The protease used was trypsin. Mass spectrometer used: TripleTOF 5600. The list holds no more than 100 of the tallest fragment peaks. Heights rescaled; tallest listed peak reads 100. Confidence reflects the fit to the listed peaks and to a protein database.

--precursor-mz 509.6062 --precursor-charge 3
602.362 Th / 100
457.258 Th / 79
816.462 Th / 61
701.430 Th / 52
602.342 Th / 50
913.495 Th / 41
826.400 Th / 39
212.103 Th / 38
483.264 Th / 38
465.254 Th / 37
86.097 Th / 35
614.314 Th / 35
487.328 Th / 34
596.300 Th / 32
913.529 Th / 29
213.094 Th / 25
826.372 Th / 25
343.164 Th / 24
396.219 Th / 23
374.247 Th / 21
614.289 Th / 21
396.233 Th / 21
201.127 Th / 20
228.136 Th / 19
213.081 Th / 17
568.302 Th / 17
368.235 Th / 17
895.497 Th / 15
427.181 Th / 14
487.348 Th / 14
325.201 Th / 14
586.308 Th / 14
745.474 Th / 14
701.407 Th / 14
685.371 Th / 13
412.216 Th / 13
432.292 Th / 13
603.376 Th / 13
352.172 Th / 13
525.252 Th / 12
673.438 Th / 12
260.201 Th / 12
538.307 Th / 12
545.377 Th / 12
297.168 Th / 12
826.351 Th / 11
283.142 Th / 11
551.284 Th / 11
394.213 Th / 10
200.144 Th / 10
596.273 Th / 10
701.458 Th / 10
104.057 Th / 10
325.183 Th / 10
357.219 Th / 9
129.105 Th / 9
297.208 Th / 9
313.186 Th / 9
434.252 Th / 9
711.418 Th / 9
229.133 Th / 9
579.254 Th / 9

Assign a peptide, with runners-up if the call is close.
#1 APNISMPDVDLNLK: 99%

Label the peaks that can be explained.
* 457.258 = y8²⁺
* 816.462 = y7
* 701.430 = y6
* 602.342 = y5
* 913.495 = y8
* 212.103 = internal PN
* 483.264 = b5
* 465.254 = b5-H2O
* 86.097 = imm. L/I
* 614.314 = y11-NH3²⁺
* 487.328 = y4
* 596.300 = b6-H2O
* 826.372 = b8
* 343.164 = internal DLN
* 396.219 = b4
* 374.247 = y3
* 614.289 = b6
* 201.127 = internal IS
* 228.136 = internal NI
* 895.497 = y8-H2O
* 586.308 = a6
* 260.201 = y2
* 283.142 = b3
* 357.219 = y3-NH3
* 129.105 = y1-H2O

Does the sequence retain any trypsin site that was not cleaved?
None were missed.

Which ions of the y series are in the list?
y2, y3, y4, y5, y6, y7 and y8.

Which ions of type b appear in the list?
b3, b4, b5, b6 and b8.